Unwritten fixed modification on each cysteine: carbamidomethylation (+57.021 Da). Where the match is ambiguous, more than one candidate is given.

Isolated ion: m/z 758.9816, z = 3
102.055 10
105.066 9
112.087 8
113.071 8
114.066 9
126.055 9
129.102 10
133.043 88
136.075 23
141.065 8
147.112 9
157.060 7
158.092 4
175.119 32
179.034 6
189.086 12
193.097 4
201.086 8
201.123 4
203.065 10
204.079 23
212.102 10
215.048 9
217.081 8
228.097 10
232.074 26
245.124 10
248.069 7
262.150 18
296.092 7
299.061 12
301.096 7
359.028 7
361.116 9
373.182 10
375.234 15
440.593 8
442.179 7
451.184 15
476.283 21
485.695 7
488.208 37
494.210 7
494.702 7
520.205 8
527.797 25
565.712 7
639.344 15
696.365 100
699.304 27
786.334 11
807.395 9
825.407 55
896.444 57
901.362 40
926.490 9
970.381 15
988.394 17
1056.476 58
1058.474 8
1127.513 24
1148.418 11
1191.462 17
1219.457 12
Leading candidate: SERDPNSDSCACAEGYTLSR
Match probability: 0.99
Modifications: only the fixed ones
Elemental formula: C88H139N29O38S2
Mass error: -2.1 ppm
Cleavages seen: 17 of 19
From protein: Pro-epidermal growth factor (Egf, A0A1W2Q6M4)
Residues: 331-350
Species: Rattus norvegicus
Specificity: one end was not made by the enzyme
Order taken from the database: S1-E2, P5-N6
Annotation: immonium E at 102.055 | immonium R-NH3 at 112.087 | immonium C(cam) at 133.043 | immonium Y at 136.075 | y1-NH3+ at 158.092 | y1+ at 175.119 | a2+ at 189.086 | internal-AE at 201.086 | internal-LS at 201.123 | internal-SD at 203.065 | internal-CA-CO at 204.079 | internal-PN at 212.102 | b2+ at 217.081 | internal-CA at 232.074 | y2-NH3+ at 245.124 | internal-SC at 248.069 | y2+ at 262.150 | internal-CAE at 361.116 | b3+ at 373.182 | y3+ at 375.234 | b8-H2O++ at 442.179 | b8++ at 451.184 | y4+ at 476.283 | b9-H2O++ at 485.695 | b4+ at 488.208 | b9++ at 494.702 | b10-H2O++ at 565.712 | y5+ at 639.344 | y6+ at 696.365 | b6+ at 699.304 | b7+ at 786.334 | y7-H2O+ at 807.395 | y7+ at 825.407 | y8+ at 896.444 | b8+ at 901.362 | b9-H2O+ at 970.381 | b9+ at 988.394 | y9+ at 1056.476 | y10+ at 1127.513 | b10+ at 1148.418 | a11+ at 1191.462 | b11+ at 1219.457

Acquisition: The sample was sourced from Rattus norvegicus. For digestion, trypsin was used.